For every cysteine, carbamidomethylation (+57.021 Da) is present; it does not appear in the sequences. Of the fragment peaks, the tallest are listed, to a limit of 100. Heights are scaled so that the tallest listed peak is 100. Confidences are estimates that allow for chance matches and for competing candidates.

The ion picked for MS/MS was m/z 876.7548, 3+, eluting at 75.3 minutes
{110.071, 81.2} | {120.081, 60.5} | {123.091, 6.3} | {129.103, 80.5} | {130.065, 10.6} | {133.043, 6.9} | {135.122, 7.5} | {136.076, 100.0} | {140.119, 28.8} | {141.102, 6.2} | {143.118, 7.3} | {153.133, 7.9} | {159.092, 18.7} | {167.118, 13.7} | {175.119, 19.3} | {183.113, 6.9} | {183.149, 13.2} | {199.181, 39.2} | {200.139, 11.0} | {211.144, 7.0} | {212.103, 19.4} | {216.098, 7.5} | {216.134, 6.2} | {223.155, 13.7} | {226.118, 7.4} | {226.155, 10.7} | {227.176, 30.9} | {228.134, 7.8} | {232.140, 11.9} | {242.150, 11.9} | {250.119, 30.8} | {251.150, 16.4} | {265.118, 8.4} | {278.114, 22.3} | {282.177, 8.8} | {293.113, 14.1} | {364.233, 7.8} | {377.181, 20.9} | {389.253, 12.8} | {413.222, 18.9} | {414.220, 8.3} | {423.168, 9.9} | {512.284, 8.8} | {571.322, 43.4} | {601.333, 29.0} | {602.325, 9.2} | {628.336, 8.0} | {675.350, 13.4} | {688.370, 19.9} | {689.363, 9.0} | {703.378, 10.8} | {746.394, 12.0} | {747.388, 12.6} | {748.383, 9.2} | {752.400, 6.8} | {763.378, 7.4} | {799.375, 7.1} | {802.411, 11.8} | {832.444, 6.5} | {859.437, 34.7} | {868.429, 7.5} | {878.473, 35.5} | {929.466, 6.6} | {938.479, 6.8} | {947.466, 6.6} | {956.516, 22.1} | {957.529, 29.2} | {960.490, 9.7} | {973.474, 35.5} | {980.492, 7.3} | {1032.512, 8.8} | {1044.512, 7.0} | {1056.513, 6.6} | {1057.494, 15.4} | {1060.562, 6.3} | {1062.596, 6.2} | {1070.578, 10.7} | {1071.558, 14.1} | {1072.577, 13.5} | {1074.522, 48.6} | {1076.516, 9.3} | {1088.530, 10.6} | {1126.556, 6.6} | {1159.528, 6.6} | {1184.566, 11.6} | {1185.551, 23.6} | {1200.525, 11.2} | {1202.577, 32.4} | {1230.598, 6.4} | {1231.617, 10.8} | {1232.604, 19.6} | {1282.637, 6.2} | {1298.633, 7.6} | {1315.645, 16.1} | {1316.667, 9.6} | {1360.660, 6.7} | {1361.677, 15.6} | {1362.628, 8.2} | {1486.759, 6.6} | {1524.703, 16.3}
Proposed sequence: NYVCYVTGWGLLQTNGNSPDTLR, 0.99
Modified residues: only the fixed ones; Elemental formula: C115H174N32O37S; Calculated monoisotopic mass: 2627.2438 Da; Share of listed intensity explained: 34%; Bond coverage: 13 of 22; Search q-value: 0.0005; From protein: Chymotrypsin-like elastase family member 2A (Cela2a, P05208); Stretches of unproven order: N1-Y2, C4-G10, P19-D20, T21-L22
Assigned peaks: immonium C(cam) 133.043 | immonium Y 136.076 | immonium W 159.092 | y1 175.119 | a2 250.119 | b2 278.114 | b3 377.181 | y3 389.253 | int(YVC) 423.168 | y5 601.333 | y6 688.370 | y7 802.411 | y8 859.437 | y9 973.474 | y10-18 1056.513 | y10-17 1057.494 | y10 1074.522 | y20^2 1126.556 | y11-18 1184.566 | y11-17 1185.551 | b10 1200.525 | y11 1202.577 | y12-17 1298.633 | y12 1315.645

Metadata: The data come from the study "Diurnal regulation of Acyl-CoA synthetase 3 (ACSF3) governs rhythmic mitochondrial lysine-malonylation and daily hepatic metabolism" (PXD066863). Organism(s): Mus musculus. Sample details: material: liver; genotype: Acsf3 knockdown (sh-Acsf3); time: 21 hour; extract: anti-malonyl-lysine antibody enrichment; spike-in: heavy SILAC liver reference mix. The enzyme used for digestion was trypsin. Instrument = Orbitrap Exploris 480; fragmentation = HCD.